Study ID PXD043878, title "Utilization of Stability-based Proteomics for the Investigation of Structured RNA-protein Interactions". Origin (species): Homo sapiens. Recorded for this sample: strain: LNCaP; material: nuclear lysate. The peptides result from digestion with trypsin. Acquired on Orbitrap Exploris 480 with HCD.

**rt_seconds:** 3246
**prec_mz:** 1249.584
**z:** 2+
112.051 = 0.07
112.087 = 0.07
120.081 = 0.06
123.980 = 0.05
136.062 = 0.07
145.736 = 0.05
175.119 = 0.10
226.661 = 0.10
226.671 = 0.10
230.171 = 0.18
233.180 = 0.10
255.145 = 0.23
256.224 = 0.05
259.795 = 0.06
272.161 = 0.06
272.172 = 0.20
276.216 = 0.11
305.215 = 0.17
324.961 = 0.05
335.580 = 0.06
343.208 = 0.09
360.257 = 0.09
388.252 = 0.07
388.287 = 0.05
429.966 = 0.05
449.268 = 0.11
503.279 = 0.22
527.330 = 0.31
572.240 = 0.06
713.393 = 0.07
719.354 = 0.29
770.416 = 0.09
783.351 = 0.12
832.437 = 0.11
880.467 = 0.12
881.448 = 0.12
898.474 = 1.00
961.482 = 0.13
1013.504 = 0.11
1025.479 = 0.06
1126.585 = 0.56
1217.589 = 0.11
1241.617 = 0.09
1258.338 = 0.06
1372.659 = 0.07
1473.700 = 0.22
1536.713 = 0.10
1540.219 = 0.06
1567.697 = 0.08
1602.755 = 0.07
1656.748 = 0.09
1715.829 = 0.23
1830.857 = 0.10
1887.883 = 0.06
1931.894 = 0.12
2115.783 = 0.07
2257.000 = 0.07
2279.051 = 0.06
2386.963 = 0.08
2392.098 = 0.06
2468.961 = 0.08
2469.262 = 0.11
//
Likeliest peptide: (tmtpro)-M(ox)DTDLETMDLDQGGEALAPR
Match probability: 99%
Backbone bonds with an ion: 16 of 19; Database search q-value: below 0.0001; Residues whose order the peaks leave open: M1-D2, G14-E15, A16-L17
Labelled peaks: {"y9": 898.474, "y11": 1126.585, "y5": 527.330, "b4-CH4SO": 719.354, "y16": 1715.829, "y2-NH3": 255.145, "b2-CH4SO": 503.279, "y14": 1473.700, "y2": 272.172, "whole tag": 305.215, "b6-CH4SO": 961.482, "y9-NH3": 881.448, "y9-H2O": 880.467, "b4": 783.351, "y18": 1931.894, "p-CH4SO^2": 1217.589, "b5-CH4SO": 832.437, "y10": 1013.504, "y17": 1830.857, "y1": 175.119, "b11-CH4SO": 1536.713, "y3": 343.208, "y8": 770.416, "y12": 1241.617, "y13": 1372.659, "y7": 713.393, "y15": 1602.755, "Imm-R-NH3": 112.087, "b6": 1025.479}